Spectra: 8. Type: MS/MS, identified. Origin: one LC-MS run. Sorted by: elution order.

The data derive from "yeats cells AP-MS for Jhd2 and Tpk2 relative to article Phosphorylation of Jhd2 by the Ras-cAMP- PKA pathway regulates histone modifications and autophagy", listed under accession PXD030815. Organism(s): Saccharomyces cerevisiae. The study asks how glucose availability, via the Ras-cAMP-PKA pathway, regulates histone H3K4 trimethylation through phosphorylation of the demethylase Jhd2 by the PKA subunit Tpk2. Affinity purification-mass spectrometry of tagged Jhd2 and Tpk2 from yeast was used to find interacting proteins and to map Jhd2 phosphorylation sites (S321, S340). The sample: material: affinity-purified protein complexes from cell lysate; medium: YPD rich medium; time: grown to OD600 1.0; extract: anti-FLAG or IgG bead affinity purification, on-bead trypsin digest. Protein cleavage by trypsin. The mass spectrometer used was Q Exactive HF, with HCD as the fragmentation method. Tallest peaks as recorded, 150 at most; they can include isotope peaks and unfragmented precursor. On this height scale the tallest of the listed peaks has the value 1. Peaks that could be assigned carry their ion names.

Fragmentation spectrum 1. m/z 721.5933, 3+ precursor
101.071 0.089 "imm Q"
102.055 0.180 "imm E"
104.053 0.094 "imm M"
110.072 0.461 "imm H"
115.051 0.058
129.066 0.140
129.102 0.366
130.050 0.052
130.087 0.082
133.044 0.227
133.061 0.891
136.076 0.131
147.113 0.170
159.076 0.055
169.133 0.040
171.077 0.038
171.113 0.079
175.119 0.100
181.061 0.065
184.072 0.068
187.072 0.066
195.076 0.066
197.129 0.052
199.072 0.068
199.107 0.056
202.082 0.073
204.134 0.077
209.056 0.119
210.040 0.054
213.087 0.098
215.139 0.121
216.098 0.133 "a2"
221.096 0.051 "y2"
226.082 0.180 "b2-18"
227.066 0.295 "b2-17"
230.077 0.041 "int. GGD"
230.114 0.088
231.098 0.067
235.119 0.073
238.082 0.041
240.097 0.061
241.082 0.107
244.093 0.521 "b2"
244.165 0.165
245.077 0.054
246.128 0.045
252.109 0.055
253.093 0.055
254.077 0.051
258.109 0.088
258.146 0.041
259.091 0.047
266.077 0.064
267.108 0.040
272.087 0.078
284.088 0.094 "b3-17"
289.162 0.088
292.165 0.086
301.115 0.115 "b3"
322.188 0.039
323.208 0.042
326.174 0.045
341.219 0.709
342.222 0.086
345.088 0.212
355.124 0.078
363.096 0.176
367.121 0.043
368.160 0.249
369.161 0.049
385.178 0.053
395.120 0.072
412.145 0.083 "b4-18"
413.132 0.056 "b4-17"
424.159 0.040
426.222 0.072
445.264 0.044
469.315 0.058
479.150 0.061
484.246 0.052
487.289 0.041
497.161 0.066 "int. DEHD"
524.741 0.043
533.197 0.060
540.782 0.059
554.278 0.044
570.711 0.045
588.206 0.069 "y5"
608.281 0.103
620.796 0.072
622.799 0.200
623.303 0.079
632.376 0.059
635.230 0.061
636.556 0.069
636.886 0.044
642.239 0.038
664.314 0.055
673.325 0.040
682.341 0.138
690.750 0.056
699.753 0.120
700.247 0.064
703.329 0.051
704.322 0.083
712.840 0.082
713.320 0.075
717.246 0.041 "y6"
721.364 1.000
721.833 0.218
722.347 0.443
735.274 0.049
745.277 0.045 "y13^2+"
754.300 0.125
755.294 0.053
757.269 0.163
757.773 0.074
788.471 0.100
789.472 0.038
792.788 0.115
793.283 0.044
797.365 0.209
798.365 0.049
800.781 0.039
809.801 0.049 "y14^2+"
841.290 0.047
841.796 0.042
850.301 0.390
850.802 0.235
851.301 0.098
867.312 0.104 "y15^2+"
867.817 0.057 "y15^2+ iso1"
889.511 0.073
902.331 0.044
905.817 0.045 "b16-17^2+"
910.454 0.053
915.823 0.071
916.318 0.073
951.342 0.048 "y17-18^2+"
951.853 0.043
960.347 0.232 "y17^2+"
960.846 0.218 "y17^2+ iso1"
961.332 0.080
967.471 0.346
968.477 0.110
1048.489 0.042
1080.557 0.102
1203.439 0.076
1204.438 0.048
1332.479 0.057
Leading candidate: DQGEDEEEREGGDEHDDMA [high, 90%]
Error: -1.6 ppm | Explained intensity: 20% | Bond coverage: 8 of 18 | Protein's organism: Saccharomyces cerevisiae

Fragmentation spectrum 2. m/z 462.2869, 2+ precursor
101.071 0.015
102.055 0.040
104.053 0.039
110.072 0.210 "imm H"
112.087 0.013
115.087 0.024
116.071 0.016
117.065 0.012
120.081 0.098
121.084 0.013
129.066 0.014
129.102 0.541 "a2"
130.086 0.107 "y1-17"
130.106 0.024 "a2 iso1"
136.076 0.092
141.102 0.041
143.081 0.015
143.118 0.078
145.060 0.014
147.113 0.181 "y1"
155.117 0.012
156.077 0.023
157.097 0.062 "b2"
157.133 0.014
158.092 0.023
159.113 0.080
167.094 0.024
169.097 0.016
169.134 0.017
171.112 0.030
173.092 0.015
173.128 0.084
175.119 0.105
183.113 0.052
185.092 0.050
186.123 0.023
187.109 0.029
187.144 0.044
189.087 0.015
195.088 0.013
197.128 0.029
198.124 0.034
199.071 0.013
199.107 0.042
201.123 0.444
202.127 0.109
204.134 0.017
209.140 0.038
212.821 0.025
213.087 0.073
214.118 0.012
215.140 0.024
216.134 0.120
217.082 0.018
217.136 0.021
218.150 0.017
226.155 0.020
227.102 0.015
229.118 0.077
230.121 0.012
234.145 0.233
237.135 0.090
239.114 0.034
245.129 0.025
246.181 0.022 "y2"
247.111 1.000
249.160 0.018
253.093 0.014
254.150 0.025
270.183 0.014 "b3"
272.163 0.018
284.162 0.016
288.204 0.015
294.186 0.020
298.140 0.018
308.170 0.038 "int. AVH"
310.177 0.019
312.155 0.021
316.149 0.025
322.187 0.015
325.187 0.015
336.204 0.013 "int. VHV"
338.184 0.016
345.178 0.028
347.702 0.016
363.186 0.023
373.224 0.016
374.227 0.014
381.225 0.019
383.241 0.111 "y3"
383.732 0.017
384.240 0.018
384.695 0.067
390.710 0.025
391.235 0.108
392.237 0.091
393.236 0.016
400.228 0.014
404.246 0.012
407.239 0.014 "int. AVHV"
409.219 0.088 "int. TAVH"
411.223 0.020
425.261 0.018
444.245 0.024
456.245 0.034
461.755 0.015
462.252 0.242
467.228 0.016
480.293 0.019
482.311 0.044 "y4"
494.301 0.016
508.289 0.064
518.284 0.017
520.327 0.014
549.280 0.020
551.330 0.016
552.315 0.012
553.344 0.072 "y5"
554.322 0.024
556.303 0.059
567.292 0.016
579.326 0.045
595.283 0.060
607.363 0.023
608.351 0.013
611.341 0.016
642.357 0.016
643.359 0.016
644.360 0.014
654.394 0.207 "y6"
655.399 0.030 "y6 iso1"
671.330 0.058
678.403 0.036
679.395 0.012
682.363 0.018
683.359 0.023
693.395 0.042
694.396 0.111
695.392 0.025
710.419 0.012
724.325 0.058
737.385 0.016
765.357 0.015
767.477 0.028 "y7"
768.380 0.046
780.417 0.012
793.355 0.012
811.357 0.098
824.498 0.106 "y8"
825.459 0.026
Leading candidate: VGITAVHVK [very high, 99%]
Error: -0.8 ppm | Explained intensity: 24% | Bond coverage: 8 of 8

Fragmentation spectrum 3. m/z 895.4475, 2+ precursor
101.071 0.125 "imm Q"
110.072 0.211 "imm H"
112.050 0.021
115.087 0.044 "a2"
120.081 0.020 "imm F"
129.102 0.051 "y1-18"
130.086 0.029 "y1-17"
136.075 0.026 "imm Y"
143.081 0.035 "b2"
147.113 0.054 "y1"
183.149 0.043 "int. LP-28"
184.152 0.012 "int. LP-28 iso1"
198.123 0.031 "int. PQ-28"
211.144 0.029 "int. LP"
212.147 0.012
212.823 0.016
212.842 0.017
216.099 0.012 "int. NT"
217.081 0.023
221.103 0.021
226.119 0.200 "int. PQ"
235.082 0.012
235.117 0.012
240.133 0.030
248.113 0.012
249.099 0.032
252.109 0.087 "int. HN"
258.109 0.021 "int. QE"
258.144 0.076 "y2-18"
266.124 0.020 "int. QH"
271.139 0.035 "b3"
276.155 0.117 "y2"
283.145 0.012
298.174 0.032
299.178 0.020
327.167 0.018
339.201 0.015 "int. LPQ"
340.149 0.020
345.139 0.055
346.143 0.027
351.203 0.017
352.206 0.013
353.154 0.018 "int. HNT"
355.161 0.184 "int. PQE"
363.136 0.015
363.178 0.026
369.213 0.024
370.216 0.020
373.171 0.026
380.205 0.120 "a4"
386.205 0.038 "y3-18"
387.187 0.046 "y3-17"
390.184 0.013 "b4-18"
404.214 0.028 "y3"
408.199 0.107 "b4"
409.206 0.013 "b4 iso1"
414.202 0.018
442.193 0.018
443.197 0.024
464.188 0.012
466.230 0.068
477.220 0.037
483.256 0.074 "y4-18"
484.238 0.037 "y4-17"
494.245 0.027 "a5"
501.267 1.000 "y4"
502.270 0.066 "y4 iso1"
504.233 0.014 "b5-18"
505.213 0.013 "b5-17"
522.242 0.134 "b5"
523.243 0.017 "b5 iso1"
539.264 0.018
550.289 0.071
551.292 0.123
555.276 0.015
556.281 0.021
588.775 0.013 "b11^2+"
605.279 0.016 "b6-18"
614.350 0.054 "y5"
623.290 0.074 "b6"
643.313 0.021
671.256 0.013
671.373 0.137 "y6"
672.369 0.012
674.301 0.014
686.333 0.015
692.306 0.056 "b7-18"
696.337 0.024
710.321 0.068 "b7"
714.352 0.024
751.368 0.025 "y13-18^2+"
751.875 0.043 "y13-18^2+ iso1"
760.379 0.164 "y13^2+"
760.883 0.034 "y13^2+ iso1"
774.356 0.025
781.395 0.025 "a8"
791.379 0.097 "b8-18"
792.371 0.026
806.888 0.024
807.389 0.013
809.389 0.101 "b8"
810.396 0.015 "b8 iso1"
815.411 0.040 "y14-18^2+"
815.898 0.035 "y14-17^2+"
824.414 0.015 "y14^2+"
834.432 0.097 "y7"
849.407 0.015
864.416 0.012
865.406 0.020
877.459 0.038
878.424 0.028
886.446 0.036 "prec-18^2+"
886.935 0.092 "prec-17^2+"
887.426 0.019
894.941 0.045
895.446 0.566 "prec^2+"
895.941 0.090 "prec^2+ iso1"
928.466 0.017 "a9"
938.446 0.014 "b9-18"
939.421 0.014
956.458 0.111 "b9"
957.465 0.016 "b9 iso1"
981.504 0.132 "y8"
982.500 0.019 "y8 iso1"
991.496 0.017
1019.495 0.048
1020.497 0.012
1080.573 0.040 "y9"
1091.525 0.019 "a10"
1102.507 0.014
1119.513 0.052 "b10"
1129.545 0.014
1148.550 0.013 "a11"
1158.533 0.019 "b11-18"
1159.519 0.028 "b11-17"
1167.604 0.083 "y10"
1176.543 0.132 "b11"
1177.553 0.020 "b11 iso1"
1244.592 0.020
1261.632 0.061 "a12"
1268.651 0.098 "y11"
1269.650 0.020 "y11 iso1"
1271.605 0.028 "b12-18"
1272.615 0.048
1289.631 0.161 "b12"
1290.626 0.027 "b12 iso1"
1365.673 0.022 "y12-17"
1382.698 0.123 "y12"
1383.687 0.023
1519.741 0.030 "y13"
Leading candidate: AAQHNTSVFYGLPQEK [very high, 99%]
Error: +0.5 ppm | Explained intensity: 80% | Bond coverage: 14 of 15 | Protein's organism: Saccharomyces cerevisiae

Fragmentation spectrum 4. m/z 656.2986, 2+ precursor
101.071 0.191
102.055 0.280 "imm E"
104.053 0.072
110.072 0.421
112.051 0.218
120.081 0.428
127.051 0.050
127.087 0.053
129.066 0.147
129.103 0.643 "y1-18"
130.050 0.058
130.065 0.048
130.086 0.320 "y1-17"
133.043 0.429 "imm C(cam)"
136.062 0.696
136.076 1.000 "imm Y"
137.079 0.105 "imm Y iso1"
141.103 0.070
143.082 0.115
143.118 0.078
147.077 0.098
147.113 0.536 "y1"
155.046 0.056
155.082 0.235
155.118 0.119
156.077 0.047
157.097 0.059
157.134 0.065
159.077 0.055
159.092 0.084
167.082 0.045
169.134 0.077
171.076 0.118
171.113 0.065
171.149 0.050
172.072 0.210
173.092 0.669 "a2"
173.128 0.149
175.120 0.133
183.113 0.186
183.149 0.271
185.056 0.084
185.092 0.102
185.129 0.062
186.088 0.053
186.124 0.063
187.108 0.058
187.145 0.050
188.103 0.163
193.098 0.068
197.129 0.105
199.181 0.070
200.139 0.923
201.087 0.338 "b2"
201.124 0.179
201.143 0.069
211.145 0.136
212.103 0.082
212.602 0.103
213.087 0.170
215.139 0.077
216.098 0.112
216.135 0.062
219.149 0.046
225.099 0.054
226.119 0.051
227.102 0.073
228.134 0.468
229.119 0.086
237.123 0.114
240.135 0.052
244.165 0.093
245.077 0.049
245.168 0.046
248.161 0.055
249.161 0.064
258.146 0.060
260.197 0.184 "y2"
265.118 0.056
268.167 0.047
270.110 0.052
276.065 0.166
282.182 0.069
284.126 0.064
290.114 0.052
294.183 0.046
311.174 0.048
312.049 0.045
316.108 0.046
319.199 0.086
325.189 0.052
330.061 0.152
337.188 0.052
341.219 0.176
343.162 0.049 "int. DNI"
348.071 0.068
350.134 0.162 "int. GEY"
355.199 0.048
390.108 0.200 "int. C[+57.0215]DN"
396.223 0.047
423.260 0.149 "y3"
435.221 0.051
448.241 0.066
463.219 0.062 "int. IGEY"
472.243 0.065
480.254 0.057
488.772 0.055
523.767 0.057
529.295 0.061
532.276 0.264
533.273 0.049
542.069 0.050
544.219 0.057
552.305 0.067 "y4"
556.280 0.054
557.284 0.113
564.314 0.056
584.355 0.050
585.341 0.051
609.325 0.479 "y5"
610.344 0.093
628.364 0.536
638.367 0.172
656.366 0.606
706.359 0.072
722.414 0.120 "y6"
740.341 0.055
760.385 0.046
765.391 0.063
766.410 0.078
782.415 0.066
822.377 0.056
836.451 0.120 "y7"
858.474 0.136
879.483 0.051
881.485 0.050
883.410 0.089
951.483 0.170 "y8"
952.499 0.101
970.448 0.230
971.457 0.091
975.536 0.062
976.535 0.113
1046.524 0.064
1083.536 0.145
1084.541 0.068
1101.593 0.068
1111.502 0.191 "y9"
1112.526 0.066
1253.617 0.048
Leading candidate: AEC[+57.0215]DNIGEYIK [very high, 99%]
Error: +1.1 ppm | Explained intensity: 30% | Bond coverage: 9 of 10 | Protein's organism: Saccharomyces cerevisiae

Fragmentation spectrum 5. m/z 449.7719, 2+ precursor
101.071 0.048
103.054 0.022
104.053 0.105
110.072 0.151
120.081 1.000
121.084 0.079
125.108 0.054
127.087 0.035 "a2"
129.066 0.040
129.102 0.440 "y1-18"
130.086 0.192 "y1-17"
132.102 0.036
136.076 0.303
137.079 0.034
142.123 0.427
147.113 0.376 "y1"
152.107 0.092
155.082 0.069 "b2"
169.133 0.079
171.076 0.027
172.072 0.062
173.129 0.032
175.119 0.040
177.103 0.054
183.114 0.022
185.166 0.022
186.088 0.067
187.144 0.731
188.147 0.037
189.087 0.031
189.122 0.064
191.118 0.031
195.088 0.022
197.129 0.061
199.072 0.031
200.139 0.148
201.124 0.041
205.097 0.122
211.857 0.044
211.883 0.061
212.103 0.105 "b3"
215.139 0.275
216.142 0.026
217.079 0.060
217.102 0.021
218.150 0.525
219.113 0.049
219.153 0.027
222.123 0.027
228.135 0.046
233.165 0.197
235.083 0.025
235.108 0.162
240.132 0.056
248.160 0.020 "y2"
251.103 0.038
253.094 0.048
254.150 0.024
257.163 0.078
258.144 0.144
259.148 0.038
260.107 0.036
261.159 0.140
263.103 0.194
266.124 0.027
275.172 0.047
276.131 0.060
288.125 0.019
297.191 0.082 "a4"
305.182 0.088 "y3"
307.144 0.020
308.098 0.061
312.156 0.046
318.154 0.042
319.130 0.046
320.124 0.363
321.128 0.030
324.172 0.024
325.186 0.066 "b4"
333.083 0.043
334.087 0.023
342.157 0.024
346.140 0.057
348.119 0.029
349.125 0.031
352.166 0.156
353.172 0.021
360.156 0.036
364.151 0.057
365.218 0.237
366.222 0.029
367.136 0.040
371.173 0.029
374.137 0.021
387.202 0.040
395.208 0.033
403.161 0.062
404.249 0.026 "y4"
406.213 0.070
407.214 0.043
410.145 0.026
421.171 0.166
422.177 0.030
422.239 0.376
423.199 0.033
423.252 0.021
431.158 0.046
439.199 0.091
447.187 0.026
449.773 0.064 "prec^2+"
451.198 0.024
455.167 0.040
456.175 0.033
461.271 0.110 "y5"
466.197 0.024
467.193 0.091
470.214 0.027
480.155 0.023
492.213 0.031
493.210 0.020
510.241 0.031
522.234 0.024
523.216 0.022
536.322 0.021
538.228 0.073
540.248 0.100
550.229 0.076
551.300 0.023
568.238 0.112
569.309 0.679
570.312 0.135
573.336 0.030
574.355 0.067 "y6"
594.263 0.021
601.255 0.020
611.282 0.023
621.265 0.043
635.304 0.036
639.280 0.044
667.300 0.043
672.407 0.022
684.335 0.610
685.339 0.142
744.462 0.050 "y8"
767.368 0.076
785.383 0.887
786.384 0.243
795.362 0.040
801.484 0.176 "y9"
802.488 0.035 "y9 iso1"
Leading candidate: PGGLIGVGTK [high, 85%]
Error: +1.0 ppm | Explained intensity: 13% | Bond coverage: 9 of 9 | Protein's organism: Saccharomyces cerevisiae

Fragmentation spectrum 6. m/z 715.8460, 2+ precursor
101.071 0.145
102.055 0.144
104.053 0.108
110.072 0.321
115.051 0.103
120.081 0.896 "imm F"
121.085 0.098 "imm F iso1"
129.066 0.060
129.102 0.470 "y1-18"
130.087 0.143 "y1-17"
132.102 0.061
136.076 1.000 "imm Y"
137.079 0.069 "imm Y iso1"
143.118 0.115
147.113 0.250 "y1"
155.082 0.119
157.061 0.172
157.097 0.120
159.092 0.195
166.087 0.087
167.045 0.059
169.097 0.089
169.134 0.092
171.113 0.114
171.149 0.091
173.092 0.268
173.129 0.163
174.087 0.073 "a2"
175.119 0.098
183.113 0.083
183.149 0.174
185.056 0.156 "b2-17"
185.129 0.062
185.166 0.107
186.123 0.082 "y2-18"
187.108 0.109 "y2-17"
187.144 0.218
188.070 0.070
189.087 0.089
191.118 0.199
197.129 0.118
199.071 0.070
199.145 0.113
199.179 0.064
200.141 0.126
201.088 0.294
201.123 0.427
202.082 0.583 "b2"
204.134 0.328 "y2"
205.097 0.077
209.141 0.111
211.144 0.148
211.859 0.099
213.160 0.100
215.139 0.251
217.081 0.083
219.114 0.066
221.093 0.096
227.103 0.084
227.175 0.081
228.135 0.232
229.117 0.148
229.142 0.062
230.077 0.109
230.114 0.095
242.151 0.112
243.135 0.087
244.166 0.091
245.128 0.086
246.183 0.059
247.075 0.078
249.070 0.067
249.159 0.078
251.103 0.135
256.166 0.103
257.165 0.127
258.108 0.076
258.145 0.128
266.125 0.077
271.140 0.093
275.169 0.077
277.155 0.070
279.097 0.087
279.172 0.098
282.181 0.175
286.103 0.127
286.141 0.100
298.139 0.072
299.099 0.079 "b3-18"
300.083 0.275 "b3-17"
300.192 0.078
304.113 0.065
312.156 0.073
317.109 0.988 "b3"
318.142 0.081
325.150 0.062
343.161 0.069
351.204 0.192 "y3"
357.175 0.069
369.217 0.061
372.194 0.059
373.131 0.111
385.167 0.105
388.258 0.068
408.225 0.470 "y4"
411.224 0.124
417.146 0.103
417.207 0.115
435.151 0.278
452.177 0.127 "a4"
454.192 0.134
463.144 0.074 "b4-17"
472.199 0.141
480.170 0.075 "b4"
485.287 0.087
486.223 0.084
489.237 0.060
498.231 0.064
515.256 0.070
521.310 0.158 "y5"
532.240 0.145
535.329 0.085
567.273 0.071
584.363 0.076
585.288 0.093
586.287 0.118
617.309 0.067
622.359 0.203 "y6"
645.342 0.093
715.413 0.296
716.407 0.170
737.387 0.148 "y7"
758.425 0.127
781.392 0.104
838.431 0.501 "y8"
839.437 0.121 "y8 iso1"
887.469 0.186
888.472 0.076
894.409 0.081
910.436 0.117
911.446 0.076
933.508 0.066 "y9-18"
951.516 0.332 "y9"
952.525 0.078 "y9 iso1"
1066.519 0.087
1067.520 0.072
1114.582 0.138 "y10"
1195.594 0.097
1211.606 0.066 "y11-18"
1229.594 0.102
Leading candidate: SNDYLTDTLGFGK [very high, 99%]
Error: +3.4 ppm | Explained intensity: 38% | Bond coverage: 11 of 12 | Protein's organism: Saccharomyces cerevisiae

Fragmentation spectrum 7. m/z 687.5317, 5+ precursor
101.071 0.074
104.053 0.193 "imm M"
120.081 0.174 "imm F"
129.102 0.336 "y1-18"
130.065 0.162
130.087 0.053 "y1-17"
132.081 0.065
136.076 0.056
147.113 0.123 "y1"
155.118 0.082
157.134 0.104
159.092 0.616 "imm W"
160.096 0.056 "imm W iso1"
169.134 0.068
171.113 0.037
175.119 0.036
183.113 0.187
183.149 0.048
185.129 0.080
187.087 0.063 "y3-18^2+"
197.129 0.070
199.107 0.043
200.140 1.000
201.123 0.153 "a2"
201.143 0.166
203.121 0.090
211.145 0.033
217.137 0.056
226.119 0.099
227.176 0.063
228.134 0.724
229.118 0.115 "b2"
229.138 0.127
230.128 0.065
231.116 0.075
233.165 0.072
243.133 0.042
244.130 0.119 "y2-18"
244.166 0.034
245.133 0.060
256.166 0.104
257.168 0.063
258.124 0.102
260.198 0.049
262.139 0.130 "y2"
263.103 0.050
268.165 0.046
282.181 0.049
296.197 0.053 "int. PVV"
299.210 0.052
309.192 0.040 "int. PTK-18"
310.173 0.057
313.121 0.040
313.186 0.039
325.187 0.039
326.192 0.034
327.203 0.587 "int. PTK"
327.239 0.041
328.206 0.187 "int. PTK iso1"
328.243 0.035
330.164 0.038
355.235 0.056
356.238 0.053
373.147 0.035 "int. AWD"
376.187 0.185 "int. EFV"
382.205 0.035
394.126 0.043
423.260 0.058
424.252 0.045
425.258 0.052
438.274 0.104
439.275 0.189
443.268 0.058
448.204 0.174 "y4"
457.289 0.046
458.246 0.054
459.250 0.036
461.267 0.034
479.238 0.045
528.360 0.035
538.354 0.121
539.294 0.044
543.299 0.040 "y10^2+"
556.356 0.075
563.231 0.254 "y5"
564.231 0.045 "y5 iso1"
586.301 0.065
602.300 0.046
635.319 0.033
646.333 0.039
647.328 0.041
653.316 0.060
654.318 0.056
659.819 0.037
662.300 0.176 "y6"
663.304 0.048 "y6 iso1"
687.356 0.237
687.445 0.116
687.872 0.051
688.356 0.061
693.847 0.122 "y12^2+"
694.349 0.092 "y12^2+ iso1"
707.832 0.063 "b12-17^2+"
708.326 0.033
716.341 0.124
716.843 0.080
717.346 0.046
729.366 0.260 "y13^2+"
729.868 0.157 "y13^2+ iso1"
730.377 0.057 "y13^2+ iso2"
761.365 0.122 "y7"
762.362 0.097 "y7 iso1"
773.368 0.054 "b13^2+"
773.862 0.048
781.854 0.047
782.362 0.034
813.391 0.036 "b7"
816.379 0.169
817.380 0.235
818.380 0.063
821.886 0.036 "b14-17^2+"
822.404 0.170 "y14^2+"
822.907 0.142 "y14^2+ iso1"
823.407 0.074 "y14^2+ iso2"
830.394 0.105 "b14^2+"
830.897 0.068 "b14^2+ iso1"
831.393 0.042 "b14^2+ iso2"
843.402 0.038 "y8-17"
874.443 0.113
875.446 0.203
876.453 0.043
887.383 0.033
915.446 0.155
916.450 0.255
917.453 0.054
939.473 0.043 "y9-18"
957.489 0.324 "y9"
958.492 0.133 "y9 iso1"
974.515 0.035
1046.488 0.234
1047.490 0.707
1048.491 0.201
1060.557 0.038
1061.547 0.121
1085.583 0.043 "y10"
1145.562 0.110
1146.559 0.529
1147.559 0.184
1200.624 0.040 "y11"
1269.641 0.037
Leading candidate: LDPTKEEDKEFVNNMWAWDKPVVVN[+0.9840]GEDK [very high, 99%]
Error: +1.1 ppm | Explained intensity: 37% | Bond coverage: 16 of 28 | Protein's organism: Saccharomyces cerevisiae

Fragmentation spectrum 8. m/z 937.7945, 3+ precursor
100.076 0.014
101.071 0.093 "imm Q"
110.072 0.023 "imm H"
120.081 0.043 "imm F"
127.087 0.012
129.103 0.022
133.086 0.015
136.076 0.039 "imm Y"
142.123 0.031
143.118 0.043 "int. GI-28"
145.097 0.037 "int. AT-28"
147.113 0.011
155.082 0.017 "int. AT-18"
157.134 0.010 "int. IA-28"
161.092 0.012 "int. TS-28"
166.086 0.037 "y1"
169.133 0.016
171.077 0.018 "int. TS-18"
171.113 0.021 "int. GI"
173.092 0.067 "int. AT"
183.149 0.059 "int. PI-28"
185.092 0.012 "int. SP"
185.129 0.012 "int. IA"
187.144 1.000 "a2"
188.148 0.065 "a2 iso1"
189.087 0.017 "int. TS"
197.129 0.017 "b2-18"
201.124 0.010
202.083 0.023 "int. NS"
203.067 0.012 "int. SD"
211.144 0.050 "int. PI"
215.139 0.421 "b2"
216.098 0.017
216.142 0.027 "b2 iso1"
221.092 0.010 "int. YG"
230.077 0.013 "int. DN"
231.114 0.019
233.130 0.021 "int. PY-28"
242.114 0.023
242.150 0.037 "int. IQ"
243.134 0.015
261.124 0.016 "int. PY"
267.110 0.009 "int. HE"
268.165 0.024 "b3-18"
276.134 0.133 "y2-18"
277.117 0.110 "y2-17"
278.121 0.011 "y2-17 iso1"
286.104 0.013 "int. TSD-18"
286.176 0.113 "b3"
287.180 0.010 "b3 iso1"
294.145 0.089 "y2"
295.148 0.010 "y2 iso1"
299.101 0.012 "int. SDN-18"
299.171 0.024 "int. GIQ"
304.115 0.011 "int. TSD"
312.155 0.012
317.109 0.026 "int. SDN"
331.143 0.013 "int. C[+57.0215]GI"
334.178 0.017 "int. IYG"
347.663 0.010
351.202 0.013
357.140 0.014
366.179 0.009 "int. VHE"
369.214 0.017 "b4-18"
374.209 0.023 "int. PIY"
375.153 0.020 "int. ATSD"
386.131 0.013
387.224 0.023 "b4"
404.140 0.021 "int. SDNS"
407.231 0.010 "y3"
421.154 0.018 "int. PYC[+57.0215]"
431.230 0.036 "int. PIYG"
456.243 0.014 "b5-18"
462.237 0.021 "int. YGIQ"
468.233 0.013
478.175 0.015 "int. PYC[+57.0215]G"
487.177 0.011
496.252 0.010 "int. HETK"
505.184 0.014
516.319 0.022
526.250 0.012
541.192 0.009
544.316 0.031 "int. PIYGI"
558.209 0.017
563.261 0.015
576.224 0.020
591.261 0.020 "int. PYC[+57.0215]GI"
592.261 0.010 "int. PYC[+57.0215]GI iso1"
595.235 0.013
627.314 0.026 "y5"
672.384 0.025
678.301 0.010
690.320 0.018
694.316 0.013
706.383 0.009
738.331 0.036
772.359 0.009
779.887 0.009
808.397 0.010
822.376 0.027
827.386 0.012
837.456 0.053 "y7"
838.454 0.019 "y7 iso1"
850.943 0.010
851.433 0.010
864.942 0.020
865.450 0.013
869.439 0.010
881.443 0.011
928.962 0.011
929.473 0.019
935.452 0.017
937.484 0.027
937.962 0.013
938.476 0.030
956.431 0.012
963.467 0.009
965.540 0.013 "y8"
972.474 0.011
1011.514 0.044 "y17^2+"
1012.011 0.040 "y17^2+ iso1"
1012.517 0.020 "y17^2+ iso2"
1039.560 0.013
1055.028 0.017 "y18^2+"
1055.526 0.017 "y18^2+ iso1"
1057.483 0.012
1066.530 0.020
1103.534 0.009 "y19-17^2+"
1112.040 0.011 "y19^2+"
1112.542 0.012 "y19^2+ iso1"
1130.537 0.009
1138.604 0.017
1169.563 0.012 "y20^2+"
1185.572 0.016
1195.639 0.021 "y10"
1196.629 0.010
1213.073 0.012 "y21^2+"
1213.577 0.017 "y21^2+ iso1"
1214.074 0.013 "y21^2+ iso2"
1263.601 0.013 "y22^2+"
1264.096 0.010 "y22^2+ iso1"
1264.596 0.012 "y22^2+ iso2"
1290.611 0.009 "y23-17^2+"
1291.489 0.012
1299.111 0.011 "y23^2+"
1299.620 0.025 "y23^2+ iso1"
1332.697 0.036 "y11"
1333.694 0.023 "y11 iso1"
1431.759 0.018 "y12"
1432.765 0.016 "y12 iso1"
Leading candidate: TIATSDNSPYC[+57.0215]GIVHETKPIYGIQF [very high, 99%]
Error: +1.1 ppm | Explained intensity: 80% | Bond coverage: 16 of 24 | Protein's organism: Saccharomyces cerevisiae